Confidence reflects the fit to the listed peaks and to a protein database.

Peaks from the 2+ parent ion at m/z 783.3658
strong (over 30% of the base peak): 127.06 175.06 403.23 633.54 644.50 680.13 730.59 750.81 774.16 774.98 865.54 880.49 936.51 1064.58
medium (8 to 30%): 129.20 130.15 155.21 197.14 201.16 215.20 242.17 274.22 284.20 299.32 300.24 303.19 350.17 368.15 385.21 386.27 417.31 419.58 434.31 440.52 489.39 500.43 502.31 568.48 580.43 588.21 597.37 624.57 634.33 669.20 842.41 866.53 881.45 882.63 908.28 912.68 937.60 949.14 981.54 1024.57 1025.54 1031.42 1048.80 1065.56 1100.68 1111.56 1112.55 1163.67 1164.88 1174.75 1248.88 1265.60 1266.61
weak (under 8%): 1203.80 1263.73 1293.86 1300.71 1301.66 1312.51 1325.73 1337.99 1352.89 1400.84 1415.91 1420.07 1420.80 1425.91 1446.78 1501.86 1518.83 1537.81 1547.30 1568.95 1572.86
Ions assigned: 303.19 [y2], 417.31 [y3], 580.43 [y4], 865.54 [y7], 936.51 [y8], 1064.58 [y9], 1163.67 [y10], 274.22 [b3], 403.23 [b4], 502.31 [b5], 1263.73 [b12], 385.21 [b4-H2O], 175.06 [a2 or y1], 774.16 [parent-H2O²⁺], 866.53 [y7 isotope], 937.60 [y8 isotope], 1065.56 [y9 isotope]
Hits: {"SDAEVQAEGVYNQR": "99%"}
PTMs: none | Monoisotopic mass: 1564.7118 Da | Precursor mass error: +3.4 ppm | Matched intensity: 30% | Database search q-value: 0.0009 | Order not shown by the fragments: S1-A3, E8-V10, Q13-R14

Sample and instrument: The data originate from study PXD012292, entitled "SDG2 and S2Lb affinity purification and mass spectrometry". In terms of species, the sample is from Arabidopsis thaliana. Conditions of this sample: material: seedlings; time: 10 days old. Peptides were generated by digestion with trypsin. Acquisition instrument: Orbitrap Fusion. Fragment tolerance: 0.5 m/z.